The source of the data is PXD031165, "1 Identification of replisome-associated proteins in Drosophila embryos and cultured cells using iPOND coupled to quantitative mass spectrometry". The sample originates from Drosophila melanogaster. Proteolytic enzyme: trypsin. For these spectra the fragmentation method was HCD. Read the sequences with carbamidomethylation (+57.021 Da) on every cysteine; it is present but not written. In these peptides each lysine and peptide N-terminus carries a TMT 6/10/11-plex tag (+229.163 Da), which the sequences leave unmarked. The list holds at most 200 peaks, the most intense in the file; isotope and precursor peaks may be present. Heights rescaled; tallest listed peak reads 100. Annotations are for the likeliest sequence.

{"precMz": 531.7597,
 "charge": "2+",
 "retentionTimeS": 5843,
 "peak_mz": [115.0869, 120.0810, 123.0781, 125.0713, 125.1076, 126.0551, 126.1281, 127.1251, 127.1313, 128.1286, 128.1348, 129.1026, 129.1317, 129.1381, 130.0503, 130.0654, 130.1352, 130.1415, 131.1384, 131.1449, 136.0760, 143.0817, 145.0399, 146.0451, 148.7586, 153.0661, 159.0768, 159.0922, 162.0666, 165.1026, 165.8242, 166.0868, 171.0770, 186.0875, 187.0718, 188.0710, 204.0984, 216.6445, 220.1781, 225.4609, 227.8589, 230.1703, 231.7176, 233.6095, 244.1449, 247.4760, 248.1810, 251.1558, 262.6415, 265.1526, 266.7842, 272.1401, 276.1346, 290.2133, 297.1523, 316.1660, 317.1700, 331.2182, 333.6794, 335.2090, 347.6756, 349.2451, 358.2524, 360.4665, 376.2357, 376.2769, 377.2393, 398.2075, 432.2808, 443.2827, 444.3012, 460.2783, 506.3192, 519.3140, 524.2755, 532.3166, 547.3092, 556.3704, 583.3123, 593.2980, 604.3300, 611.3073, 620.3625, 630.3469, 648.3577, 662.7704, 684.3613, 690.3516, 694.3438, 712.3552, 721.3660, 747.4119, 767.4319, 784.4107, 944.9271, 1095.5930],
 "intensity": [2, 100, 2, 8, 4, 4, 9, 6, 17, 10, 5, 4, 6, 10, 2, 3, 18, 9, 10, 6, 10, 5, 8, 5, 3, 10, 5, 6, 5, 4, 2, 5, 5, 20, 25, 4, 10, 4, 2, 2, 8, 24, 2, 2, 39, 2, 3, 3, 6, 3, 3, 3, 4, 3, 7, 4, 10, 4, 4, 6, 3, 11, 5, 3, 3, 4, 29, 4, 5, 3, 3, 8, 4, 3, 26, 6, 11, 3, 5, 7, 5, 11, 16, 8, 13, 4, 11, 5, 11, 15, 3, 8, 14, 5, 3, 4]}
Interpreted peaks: y2 +QG at 204.0984, b1 +F at 377.2393, b2 +M[Oxidation] at 524.2755, b3 +S at 611.3073, b4 +T at 712.3552, y2-H2O at 186.0875, y2-NH3 at 187.0718, b2-CH4SO at 460.2783, b3-CH4SO at 547.3092, b3-H2O at 593.2980, b4-CH4SO at 648.3577, b4-H2O at 694.3438, a1 at 349.2451, a3 at 583.3123, a4 at 684.3613, imm F at 120.0810, tag ion at 230.1703, reporter at 126.1281, reporter at 127.1251, reporter at 127.1313, reporter at 128.1286, reporter at 128.1348, reporter at 129.1317, reporter at 129.1381, reporter at 130.1352, reporter at 130.1415, reporter at 131.1384, reporter at 131.1449
Proposed peptide: FM[Oxidation]STFQG (very strong, 98%)
Molecular formula: C45[13C]4H72N9[15N]O14S | Calculated mass: 1061.5055 Da | Error: -0.6 ppm | Backbone bonds with an ion: 5 of 6 | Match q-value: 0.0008 | Protein: ATP synthase subunit alpha, mitochondrial (blw, P35381) | Taxon: Drosophila melanogaster | Residues whose order the peaks leave open: Q6-G7